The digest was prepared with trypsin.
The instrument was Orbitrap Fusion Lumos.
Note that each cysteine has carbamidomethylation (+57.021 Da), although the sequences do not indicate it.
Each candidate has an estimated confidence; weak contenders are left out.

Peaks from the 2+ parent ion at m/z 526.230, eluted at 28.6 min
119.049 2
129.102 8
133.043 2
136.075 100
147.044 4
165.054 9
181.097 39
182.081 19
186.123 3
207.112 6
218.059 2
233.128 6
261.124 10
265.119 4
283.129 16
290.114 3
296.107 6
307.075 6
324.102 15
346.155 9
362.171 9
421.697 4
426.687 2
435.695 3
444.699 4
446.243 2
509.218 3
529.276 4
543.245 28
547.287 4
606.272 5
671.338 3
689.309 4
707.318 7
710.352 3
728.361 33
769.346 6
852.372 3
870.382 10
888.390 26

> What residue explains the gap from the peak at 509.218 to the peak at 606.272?
The gap is 97.054, which matches proline (P), residue mass 97.053.

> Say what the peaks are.
136.08 = imm(Y) | 728.36 = y6 | 543.25 = y4 | 888.39 = y7 | 182.08 = y1 | 283.13 = y2 | 324.10 = b2 | 261.12 = int(PY) | 870.38 = b7 | 346.16 = int(CGK) | 362.17 = int(PYT) | 296.11 = a2 | 233.13 = int(PY-CO) | 606.27 = b5 | 265.12 = y2-H2O | 444.70 = y7^2 | 435.70 = b7^2 | 509.22 = b4 | 186.12 = int(GK) | 671.34 = y5 | 710.35 = y6-H2O | 852.37 = b7-H2O | 446.24 = int(GKPY) | 133.04 = imm(C(cam)) | 218.06 = int(CG) | 426.69 = b7-H2O^2

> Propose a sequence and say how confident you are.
{"YCGKPYTY": "99%"}

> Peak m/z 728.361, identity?
The ion y6 gives the peak at m/z 728.361; it corresponds to the last 6 residues (GKPYTY), charge 1+.

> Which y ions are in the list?
y1, y2, y4, y5, y6 and y7.

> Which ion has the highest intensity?
It is imm(Y) at m/z 136.075: the immonium ion of tyrosine.